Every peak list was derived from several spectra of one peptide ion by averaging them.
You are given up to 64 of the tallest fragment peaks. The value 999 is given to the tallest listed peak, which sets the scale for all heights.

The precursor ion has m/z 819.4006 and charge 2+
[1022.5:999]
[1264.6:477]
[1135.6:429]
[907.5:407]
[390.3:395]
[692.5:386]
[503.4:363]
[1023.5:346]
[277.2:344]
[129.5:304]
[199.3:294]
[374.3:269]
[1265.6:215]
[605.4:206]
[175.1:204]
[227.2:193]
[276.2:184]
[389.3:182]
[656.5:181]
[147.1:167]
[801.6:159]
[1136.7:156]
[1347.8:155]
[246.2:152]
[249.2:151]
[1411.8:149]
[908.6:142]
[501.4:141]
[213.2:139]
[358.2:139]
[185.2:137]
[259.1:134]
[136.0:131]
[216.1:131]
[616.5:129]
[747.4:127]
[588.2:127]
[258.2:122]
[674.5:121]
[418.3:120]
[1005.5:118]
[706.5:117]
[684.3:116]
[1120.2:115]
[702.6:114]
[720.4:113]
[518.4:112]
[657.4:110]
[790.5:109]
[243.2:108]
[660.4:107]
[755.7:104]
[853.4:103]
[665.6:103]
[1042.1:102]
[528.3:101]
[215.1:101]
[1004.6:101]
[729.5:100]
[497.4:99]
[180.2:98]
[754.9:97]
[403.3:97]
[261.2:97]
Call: LLM[Oxidation]EIDSQSSEIEK
Chance of being right: 0.99
PTMs: oxidation on M3
Calculated mass: 1636.7866 Da
Backbone bonds with an ion: 11 of 13
Peaks accounted for: 1022.5: y9+, 1264.6: y11+, 1135.6: y10+, 907.5: y8+, 692.5: y6+, 503.4: b4+, 1023.5: y9+ M+1, 199.3: a2+, 374.3: b3+, 1265.6: y11+ M+1, 605.4: y5+, 227.2: b2+, 276.2: y2+, 389.3: y3+, 147.1: y1+, 1136.7: y10+ M+1, 1411.8: y12+, 908.6: y8+ M+1, 501.4: y4-NH3+, 616.5: b5+, 258.2: y2-H2O+, 1005.5: y9-NH3+ or a9+, 706.5: y12++, 518.4: y4+, 790.5: a7+

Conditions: Taxonomy: Zea mays. Peptides were fragmented with HCD. Fragment masses are of low resolution, good to about 0.5 m/z.